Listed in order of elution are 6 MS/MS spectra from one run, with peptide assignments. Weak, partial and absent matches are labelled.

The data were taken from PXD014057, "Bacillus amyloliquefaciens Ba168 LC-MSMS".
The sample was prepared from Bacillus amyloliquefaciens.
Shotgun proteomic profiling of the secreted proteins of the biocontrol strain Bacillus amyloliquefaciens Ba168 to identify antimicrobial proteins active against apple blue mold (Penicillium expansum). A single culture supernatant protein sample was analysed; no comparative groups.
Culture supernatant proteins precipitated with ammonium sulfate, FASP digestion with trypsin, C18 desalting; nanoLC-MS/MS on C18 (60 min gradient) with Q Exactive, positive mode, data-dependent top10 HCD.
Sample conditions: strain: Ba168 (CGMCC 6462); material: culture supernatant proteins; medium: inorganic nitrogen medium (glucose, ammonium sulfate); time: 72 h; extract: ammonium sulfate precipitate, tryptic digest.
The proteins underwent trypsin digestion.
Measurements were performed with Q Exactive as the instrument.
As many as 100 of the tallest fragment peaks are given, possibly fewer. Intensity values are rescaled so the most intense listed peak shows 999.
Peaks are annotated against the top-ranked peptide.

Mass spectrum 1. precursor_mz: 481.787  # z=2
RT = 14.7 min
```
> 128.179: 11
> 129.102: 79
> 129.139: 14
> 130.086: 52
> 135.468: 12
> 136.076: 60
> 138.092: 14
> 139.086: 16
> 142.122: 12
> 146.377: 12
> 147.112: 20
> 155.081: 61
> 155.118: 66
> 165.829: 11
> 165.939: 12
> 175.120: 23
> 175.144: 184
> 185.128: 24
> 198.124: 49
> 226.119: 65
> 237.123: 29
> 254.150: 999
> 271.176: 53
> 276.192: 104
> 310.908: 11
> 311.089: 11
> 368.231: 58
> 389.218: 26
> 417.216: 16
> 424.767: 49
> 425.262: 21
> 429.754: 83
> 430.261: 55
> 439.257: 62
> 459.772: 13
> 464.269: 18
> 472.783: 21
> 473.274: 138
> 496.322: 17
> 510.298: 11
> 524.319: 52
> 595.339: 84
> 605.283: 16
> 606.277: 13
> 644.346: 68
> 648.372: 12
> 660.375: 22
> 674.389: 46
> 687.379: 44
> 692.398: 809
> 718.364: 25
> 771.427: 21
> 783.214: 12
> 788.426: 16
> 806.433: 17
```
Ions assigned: none
Possible sequences: unknown

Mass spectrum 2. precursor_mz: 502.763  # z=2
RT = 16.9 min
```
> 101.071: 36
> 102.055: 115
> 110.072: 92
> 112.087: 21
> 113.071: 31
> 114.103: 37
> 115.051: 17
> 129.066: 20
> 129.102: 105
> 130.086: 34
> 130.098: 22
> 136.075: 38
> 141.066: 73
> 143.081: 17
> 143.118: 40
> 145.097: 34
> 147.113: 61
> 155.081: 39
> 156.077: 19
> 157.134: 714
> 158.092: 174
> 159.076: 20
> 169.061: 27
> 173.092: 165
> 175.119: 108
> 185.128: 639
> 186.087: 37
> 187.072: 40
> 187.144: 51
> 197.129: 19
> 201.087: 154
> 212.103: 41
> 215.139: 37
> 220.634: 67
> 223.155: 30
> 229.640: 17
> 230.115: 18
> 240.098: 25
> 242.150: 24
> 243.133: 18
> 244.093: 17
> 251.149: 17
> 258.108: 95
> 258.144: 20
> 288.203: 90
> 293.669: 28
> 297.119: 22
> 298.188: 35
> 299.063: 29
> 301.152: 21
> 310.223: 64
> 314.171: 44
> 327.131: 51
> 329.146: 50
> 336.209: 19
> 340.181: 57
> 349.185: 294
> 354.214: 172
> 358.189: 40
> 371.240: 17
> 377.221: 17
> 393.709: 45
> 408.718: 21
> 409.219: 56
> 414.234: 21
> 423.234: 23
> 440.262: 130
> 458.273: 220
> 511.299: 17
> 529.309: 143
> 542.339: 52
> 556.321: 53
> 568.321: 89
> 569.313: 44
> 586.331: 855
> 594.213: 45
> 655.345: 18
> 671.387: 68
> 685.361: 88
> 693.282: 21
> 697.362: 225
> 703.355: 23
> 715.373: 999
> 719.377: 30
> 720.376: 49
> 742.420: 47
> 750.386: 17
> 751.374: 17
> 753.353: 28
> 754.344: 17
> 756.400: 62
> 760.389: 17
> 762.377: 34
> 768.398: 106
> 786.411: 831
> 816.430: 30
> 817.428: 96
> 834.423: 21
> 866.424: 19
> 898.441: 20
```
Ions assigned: none
Possible sequences: no reliable match

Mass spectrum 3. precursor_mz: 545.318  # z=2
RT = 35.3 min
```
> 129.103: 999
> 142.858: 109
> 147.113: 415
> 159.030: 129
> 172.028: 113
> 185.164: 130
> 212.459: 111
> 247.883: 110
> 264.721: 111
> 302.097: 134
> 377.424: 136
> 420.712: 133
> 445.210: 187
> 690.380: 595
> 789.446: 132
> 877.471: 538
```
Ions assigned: 147.113 y1 +K, 690.380 y6, 789.446 y7 +V, 129.103 y1-H2O, 445.210 internal PFEA
Possible sequences: {"KATVPFEAVK": "90%"}
PTMs: none

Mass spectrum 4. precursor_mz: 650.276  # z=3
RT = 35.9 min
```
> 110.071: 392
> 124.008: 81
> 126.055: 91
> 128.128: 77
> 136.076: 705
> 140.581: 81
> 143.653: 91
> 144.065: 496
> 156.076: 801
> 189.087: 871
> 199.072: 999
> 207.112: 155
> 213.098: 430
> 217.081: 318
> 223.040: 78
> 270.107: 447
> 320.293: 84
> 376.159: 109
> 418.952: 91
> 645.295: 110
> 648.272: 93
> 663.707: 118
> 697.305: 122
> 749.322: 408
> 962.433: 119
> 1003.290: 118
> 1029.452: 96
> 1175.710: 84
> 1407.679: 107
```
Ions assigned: none
Possible sequences: unidentified

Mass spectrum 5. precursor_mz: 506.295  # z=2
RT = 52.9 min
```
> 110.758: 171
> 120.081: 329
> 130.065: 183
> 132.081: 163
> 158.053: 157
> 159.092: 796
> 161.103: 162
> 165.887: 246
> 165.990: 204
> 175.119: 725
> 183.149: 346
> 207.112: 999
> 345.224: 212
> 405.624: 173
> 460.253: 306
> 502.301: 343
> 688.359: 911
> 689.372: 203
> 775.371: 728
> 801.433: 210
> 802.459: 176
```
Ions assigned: 175.119 y1 +R, 502.301 y4 +IVD, 688.359 y6 +AD, 801.433 y7 +L, 183.149 a2
Possible sequences: {"IPLADIVDR": "85%"}
PTMs: none

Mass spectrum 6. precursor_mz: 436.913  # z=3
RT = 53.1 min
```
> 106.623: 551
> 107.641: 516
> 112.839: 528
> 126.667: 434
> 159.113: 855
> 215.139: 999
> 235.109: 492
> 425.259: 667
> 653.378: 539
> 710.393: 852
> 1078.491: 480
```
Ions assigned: 425.259 y3 +IHR, 653.378 y5 +DI, 710.393 y6 +G, 215.139 a2
Possible sequences: {"LELGSVGDIIHR": "65%"}